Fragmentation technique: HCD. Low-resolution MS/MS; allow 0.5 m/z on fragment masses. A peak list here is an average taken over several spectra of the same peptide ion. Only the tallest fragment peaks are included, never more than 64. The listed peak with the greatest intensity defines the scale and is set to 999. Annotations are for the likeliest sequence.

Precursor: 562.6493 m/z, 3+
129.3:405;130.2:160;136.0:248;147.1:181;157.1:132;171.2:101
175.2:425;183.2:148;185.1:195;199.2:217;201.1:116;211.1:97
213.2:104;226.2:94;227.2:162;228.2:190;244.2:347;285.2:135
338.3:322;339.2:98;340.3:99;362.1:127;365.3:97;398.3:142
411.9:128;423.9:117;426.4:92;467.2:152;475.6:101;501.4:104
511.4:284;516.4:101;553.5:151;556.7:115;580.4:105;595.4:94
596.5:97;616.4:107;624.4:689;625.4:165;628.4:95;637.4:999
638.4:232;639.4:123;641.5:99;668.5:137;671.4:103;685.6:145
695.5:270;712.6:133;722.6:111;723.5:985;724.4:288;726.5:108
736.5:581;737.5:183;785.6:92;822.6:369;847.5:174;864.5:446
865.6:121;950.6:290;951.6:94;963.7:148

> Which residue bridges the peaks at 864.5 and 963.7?
The observed gap, 99.2, agrees with the residue mass of valine (V), 99.1.

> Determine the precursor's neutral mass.
With 1.00728 as the proton mass, (m/z − 1.00728) × 3 = 1684.926 Da.

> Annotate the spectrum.
y1 +R	175.2
y2 +Y	338.3
y3 +E	467.2
y4 +L	580.4
y5 +G	637.4
y6 +V	736.5
y7 +Q	864.5
y8 +V	963.7
b2 +QR	285.2
b4 +PE	511.4
b5 +I	624.4
b6 +V	723.5
b7 +V	822.6
b7++	411.9
b8 +Q	950.6
y7-NH3	847.5
b3-NH3	365.3
a6	695.5
b5 M+1	625.4
y5 M+1	638.4
b6 M+1	724.4
y6 M+1	737.5
y7 M+1	865.6
b8 M+1	951.6

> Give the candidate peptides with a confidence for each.
1. QRPEIVVQVGLEYR 98%

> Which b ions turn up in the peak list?
b2, b4, b5, b6, b7 and b8.

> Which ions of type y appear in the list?
y1, y2, y3, y4, y5, y6, y7 and y8.